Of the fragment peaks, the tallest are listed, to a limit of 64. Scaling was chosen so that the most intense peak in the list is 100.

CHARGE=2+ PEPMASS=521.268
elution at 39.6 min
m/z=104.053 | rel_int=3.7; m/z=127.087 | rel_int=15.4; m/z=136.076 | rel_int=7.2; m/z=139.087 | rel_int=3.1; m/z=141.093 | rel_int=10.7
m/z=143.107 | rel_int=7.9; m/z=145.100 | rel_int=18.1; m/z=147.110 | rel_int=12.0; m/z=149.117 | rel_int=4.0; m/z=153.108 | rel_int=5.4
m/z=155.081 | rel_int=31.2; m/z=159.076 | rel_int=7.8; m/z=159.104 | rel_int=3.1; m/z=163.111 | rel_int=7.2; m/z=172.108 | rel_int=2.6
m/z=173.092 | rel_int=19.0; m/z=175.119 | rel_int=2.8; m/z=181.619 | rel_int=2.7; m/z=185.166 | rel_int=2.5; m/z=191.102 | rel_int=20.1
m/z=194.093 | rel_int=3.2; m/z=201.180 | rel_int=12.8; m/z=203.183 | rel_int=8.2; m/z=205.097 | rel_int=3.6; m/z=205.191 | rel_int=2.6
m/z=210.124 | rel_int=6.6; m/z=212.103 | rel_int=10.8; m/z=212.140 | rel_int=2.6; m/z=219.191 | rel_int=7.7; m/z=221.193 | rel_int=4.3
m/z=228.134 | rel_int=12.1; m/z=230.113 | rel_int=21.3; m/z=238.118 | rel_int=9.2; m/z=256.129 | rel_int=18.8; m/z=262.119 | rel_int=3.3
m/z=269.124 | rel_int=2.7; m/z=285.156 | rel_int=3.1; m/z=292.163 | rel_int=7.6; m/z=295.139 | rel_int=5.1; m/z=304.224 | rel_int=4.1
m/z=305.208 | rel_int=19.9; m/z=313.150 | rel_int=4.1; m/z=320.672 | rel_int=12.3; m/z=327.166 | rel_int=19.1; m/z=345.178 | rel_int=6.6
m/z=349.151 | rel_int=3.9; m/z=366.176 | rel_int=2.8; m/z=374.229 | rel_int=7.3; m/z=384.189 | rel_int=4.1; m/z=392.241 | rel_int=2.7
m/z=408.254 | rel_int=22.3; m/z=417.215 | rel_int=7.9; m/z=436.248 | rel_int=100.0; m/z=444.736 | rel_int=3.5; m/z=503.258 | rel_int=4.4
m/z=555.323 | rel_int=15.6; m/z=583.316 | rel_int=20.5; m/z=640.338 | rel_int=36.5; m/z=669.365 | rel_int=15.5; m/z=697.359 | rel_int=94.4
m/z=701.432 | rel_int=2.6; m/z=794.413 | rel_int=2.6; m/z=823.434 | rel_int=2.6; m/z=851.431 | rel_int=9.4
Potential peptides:
1. [iTRAQ8plex]-MFGGPGTA	98%
Modifications: an iTRAQ 8-plex tag on the N-terminus; Chemical formula: C39[13C]7H72N11[15N]O13S; Share of listed intensity explained: 71%; Cleavages seen: 6 of 7; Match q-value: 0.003; Organism: Capra hircus; Residues whose order the peaks leave open: T7-A8
Marked peaks:
191.102: y2
345.178: y4
436.248: b1
583.316: b2
640.338: b3
697.359: b4
794.413: b5
851.431: b6
173.092: y2-H2O
230.113: y3-H2O
327.166: y4-H2O
384.189: y5-H2O
408.254: a1
555.323: a2
669.365: a4
823.434: a6
127.087: internal GP-CO
155.081: internal GP
159.076: internal GT
205.097: internal FG
212.103: internal GGP
238.118: internal PGT-H2O
256.129: internal PGT
262.119: internal FGG
269.124: internal GGPG
313.150: internal GPGT
104.053: imm. M
305.208: cleaved tag

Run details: Derived from Capra hircus. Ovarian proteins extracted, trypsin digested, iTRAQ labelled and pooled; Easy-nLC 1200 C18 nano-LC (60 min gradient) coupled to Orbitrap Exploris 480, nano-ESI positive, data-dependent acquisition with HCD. Conditions of this sample: strain: Anhui white goat; material: ovary; itraq mix: prepubertal and pubertal ovaries. The proteins were cleaved with trypsin.